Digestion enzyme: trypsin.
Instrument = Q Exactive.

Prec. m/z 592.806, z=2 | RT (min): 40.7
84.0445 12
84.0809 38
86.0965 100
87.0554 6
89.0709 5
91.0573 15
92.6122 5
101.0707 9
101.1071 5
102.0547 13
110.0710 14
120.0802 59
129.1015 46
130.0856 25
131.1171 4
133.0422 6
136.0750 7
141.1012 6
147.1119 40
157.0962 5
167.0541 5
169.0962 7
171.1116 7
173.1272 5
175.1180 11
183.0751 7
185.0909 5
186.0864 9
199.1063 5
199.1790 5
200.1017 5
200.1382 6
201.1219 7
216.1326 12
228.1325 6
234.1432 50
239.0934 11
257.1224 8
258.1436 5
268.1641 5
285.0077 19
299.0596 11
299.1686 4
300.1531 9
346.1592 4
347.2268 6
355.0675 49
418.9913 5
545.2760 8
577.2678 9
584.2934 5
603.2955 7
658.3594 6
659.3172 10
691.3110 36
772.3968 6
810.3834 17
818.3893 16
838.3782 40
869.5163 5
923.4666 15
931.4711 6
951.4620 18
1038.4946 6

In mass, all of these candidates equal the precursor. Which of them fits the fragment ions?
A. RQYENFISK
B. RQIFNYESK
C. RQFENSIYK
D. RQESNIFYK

A, peptide RQYENFISK.

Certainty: 0.99
Fragment annotation:
y1: 147.11
y2: 234.14
y3: 347.23
b4: 577.27
b5: 691.31
b5(2+): 346.16
b6: 838.38
b7: 951.46
b8: 1038.49
y1-H2O: 129.10
y1-NH3: 130.09
y2-H2O: 216.13
a6: 810.38
a7: 923.47
prec-NH3(2+): 584.29
internal IS-CO: 173.13
internal IS: 201.12
imm E-H2O: 84.04
imm K-NH3: 84.08
imm L/I: 86.10
imm N: 87.06
imm Q: 101.07
imm K: 101.11
imm E: 102.05
imm F: 120.08
imm Y: 136.08
Likely interfering peptide: IGELINQNQR/2 at m/z 592.82, with b2 171.11, y1 175.12, b3 300.15, y4 545.28, y5 659.32, y6 772.40